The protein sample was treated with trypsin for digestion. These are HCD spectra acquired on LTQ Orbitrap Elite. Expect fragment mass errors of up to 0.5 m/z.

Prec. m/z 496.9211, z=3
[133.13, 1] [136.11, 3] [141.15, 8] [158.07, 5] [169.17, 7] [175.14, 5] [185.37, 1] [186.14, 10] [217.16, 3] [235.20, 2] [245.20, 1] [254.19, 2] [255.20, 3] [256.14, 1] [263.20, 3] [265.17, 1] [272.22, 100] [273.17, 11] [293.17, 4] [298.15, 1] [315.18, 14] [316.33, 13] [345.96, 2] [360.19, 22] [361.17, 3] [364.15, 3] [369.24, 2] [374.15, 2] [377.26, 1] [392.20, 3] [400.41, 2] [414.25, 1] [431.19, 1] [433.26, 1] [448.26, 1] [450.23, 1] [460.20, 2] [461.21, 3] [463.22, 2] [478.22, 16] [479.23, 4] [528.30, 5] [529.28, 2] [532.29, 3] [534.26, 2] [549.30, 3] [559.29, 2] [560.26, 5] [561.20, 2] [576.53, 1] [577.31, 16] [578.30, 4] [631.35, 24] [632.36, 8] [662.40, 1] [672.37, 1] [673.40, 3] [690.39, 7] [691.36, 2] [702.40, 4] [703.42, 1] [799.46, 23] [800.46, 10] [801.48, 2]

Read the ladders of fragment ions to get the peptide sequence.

The 3+ precursor at m/z 496.9211 corresponds to a neutral mass of 1487.741 Da.

y series, read from the C-terminus, starting from water plus a proton (19.018):
y1 175.14: +156.12 = R
y2 272.22: +97.08 = P
y4 534.26: +262.04 = a gap, perhaps D + F, or D + M(+15.99), or M + M, or V + Y
y5 631.35: +97.09 = P
y6 702.40: +71.05 = A
y7 799.46: +97.06 = P
Subtracting the last y ion from MH+: 689.29 = a stretch of undetermined residues

b ions in order from the N-terminus, measured from a proton (1.007):
b2 186.14: +185.13 = a gap, perhaps A + N, or G + K/Q
b3 315.18: +129.04 = E
b4 478.22: +163.04 = Y
b5 577.31: +99.09 = V
b6 690.39: +113.08 = L/I

Together the steps give [185.13]EYVLPAP[262.04]PR, with each open stretch written as its mass. Any L could be I.

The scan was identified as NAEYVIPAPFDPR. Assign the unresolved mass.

NA weighs 185.080, for the gap of 185.13.
FD weighs 262.095, for the gap of 262.04.
Its calculated mass is 1487.741 Da, and the precursor gives 1487.741.

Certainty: very strong
Fragment matches: 136.11 imm(Y), 169.17 b2-NH3, 175.14 y1, 186.14 b2, 255.20 y2-NH3, 272.22 y2, 315.18 b3, 400.41 y7++, 461.21 b4-NH3, 478.22 b4, 479.23 b4 isotope, 534.26 y4, 549.30 a5, 560.26 b5-NH3, 561.20 b5-NH3 isotope, 577.31 b5, 578.30 b5 isotope, 631.35 y5, 632.36 y5 isotope, 673.40 b6-NH3, 690.39 b6, 691.36 b6 isotope, 702.40 y6, 703.42 y6 isotope, 799.46 y7, 800.46 y7 isotope